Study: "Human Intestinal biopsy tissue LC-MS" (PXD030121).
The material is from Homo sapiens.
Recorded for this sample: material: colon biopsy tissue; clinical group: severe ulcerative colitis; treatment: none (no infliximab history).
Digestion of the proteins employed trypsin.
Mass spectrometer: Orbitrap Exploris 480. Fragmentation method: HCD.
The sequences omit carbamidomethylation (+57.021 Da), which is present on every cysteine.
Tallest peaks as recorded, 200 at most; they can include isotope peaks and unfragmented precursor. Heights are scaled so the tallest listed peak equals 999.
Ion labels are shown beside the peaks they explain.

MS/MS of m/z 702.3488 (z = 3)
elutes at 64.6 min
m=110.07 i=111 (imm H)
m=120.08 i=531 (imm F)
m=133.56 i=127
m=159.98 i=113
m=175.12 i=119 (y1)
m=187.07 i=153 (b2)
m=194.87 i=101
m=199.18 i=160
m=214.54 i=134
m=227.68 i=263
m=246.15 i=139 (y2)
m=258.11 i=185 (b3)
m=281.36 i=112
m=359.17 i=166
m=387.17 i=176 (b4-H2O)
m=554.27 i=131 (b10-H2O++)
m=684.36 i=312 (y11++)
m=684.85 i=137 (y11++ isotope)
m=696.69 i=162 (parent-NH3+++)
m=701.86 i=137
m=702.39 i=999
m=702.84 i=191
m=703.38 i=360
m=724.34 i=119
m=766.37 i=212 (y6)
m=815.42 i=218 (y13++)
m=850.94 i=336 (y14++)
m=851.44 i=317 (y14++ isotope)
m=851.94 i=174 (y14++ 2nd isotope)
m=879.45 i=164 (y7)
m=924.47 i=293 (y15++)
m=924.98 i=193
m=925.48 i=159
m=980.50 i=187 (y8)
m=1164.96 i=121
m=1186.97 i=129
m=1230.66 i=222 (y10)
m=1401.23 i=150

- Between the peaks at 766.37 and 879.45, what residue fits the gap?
  Taking the difference yields 113.08, in agreement with leucine or isoleucine (L/I), residue mass 113.08.

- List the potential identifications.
    EGAFAYVHHLTLYDLEAR [near certain]

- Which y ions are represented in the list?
  y1, y2, y6, y7, y8, y10, y11, y13, y14 and y15.

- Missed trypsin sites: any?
  No.

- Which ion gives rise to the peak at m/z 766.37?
  The ion observed at m/z 766.37 is y6. It represents the last 6 residues (YDLEAR), charge 1+.

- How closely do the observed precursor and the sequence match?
  Compared with the calculated m/z (702.3532), the error amounts to -6.3 ppm.